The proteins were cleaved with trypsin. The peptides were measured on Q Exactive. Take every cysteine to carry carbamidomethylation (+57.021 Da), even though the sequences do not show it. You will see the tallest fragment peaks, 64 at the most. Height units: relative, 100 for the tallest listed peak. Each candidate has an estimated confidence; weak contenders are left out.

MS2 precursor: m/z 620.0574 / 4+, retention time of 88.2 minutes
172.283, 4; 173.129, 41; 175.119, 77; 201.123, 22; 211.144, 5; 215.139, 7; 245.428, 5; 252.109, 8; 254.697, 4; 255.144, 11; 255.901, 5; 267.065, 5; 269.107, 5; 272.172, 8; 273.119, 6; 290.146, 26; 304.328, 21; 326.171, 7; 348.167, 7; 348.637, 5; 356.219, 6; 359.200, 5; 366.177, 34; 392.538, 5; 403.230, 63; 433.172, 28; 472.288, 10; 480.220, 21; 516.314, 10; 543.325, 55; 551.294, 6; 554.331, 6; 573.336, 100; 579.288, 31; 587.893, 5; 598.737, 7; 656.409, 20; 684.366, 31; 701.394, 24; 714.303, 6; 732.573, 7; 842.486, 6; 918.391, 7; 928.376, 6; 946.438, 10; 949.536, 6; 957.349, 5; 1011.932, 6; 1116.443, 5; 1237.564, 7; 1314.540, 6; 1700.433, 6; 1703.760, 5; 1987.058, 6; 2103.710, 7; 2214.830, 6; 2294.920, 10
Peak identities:
- y1 +R, 175.119
- y2 +D, 290.146
- y3 +I, 403.230
- y4 +L, 516.314
- y5 +G, 573.336
- y6 +Q, 701.394
- b3 +DIH, 366.177
- b4 +N, 480.220
- b5 +V, 579.288
- b8 +YGF, 946.438
- b10 +YQ, 1237.564
- y2-NH3, 273.119
- y6-NH3, 684.366
- b3-H2O, 348.167
- a2, 201.123
- a5, 551.294
- internal HN, 252.109
- internal HM, 269.107
Best candidate: DIHNVYGFYQHMATVQGLIDR (secure)
Modified residues: none
Chemical formula: C111H165N31O32S
Calculated monoisotopic mass: 2476.1958 Da
Precursor mass error: +1.9 ppm
Bonds covered: 11 of 20
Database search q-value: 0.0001
Observed mass: 2476.200 Da
Order not shown by the fragments: D1-H3, Y6-F8, Y9-Q10, H11-V15